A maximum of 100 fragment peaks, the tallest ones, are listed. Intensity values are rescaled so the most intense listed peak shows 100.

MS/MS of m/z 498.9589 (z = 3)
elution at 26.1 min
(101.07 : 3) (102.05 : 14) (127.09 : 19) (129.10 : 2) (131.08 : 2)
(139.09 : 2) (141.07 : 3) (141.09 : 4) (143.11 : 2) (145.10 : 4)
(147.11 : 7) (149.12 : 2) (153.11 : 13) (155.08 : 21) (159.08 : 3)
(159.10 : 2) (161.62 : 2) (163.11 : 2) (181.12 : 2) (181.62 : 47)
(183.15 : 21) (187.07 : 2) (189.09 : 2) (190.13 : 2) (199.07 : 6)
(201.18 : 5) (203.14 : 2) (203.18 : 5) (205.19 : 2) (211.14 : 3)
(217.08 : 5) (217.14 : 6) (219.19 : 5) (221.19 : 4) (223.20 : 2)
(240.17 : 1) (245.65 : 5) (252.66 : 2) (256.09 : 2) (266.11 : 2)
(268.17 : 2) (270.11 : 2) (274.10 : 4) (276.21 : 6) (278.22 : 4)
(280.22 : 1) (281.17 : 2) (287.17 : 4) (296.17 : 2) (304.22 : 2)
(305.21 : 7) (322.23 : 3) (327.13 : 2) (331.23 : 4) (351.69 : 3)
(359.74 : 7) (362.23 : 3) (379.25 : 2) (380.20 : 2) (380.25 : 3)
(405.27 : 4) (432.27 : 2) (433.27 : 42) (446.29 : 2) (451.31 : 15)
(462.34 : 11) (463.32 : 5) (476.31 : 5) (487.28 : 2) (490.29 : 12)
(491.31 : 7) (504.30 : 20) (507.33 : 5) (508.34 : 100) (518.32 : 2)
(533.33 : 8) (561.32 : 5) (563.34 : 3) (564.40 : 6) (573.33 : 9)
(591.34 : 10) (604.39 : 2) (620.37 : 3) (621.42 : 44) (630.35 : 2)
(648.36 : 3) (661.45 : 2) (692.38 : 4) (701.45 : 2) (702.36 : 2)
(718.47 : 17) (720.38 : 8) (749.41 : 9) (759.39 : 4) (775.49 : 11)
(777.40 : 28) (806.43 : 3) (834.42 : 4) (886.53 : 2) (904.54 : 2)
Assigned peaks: 451.31: y1+ +K[iTRAQ8plex]; 564.40: y2+ +L; 661.45: y3+ +P; 331.23: y3++; 718.47: y4+ +G; 359.74: y4++; 433.27: y5++ +M[Oxidation]; 533.33: b2+ +[iTRAQ8plex]-VE; 777.40: b4+ +PM[Oxidation]; 834.42: b5+ +G; 701.45: y4-NH3+; 759.39: b4-H2O+; 102.05: imm E
Candidate sequences:
- [iTRAQ8plex]-VEPM[Oxidation]GPLK[iTRAQ8plex]: fairly confident, 90%
Elemental formula: C53[13C]14H115N15[15N]2O18S | Monoisotopic mass: 1493.8737 Da | Precursor mass error: -12.6 ppm | Explained intensity: 21% | Measured neutral mass: 1493.855 Da | Order taken from the database: V1-E2

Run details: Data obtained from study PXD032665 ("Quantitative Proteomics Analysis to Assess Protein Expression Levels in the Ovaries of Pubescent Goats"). The sample material stems from Capra hircus. The sample: strain: Anhui white goat; material: ovary; itraq mix: prepubertal and pubertal ovaries. Protease: trypsin. Measurements were performed with Q Exactive HF as the instrument.